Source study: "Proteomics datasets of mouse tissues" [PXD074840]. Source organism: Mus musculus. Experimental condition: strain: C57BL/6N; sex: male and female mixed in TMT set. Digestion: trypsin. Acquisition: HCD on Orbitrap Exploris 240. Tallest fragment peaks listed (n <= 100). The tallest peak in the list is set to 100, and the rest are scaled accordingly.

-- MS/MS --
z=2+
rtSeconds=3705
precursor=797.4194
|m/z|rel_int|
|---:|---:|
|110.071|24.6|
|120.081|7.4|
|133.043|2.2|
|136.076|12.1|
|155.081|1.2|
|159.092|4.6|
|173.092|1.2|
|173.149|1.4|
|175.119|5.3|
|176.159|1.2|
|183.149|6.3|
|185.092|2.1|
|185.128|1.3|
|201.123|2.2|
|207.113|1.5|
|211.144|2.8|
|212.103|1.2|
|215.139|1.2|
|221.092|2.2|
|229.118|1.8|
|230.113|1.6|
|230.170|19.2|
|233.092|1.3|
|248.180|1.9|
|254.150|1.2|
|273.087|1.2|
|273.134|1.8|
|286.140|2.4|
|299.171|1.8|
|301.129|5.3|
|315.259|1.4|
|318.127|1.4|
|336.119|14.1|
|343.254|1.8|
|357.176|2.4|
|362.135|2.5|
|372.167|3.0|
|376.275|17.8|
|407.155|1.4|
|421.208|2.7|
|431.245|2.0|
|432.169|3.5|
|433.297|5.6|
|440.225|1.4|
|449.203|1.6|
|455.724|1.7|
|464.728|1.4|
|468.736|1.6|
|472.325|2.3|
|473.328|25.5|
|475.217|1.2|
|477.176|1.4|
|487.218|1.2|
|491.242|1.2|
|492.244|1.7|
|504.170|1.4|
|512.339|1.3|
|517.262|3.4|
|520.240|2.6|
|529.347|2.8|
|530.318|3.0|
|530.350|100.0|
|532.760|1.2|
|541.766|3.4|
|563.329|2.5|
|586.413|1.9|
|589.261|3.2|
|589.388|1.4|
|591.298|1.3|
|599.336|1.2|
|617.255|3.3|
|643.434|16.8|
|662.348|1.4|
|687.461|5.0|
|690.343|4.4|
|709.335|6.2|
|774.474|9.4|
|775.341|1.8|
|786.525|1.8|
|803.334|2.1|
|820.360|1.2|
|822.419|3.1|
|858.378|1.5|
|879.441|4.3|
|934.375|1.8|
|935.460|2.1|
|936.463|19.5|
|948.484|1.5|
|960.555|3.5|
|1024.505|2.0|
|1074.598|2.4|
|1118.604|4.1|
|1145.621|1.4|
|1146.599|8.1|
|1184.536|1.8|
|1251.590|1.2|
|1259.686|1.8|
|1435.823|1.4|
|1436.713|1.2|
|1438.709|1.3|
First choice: YGDLANWMIPGK(+229.16)
How sure: very strong, 99%
Modified residues: a TMT 6/10/11-plex tag on K12; Chemical formula: C71[13C]4H113N16[15N]O19S; Precursor mass error: +1.2 ppm; Backbone bonds with an ion: 10 of 11; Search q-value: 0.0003; Protein: Succinyl-CoA:3-ketoacid coenzyme A transferase 1, mitochondrial (Oxct1, Q9D0K2); Protein positions: 407-418; Taxon: Mus musculus; Order not fixed by the main ion series: Y1-G2
Marked peaks:
376.275  y1
433.297  y2
530.350  y3
643.434  y4
774.474  y5
960.555  y6
1074.598  y7
221.092  b2
336.119  b3
449.203  b4
520.240  b5
820.360  b7
512.339  y3-H2O
617.255  b6-NH3
803.334  b7-NH3
934.375  b8-NH3
421.208  a4
492.244  a5
155.081  internal-PG
183.149  internal-IP-CO
185.128  internal-LA
201.123  internal-DL-CO
211.144  internal-IP
229.118  internal-DL
273.134  internal-NW-CO
286.140  internal-GDL
299.171  internal-LAN
301.129  internal-NW
318.127  internal-WM
357.176  internal-GDLA
372.167  internal-ANW
432.169  internal-NWM
136.076  imm(Y)
159.092  imm(W)
230.170  cleaved tag